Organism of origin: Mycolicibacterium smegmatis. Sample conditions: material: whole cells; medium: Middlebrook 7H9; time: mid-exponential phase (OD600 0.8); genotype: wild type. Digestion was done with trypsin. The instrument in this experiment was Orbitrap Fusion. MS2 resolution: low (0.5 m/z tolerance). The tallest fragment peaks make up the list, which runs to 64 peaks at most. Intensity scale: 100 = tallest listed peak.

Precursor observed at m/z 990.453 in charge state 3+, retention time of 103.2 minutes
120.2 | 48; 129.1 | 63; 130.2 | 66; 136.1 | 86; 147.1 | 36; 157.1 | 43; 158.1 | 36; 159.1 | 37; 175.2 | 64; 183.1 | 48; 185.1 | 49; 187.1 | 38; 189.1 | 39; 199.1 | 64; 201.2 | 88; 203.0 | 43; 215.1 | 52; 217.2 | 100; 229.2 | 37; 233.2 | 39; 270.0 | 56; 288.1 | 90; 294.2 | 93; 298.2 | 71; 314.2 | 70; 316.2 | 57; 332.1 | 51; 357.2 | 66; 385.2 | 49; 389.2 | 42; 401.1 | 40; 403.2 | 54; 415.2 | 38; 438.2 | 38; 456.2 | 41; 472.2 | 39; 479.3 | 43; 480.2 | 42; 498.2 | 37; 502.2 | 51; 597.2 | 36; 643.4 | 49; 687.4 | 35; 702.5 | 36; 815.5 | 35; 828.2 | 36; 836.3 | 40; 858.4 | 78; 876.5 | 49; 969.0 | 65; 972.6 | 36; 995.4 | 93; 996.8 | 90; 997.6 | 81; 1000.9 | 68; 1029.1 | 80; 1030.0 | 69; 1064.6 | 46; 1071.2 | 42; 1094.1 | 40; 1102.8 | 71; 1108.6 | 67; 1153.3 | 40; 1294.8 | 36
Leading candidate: LDSEASYFGPSFM[Oxidation]INWLHNTYGEFK (prob. 99%)
Modifications: oxidation on M13; Calculated monoisotopic mass: 2968.3378 Da; Matched intensity: 32%; Bonds covered: 10 of 24; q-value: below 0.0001; Taxon: Mycolicibacterium smegmatis; Measured neutral mass: 2968.337 Da; Residues the ladder does not order: L1-D2, E4-Y7, G9-W16, N19-T20, Y21-E23
Peak annotations:
imm(F): 120.2
y1-18: 129.1
imm(Y): 136.1
y1: 147.1
imm(W): 159.1
a2: 201.2
b2: 229.2
a3: 288.1
y2: 294.2
b3: 316.2
b5-18 or y8^2: 498.2
y5: 643.4
y7: 858.4
y8: 995.4
y17^2: 1029.1
y18^2: 1102.8
y9: 1108.6